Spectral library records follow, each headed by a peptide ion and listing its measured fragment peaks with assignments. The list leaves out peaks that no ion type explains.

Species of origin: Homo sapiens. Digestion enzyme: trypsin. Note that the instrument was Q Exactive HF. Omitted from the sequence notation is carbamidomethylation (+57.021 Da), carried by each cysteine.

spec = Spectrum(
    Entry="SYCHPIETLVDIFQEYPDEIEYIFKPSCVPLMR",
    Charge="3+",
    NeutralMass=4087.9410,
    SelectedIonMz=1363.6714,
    masses=[340.1881,342.1311,455.2171,516.2995,520.2018,548.1964,584.2606,658.3097,747.3209,959.4861,1087.5815,1101.5099,1200.5759,1234.6510,1315.6031,1347.7269,1348.7306,1428.6864,1510.7816,1639.8398,1703.8075,1752.9037,1832.8448,2094.0354],
    heights=[9.7,18.3,15.8,13.7,15.1,15.7,11.6,9.1,13.6,100.0,30.2,9.8,9.6,31.9,31.4,16.9,21.2,17.7,16.8,20.2,8.9,10.6,9.8,24.5],
    ion=["PIE internal","PDE internal","PDEI internal","y4","a4","b4","PDEIE internal","b11 2+","PDEIEY internal","y8","y9","b9","b10","y10","b11","y11","y11 13C","b12","y12","y13","b14","y14","b15","y17"]
)
Conf.: 99%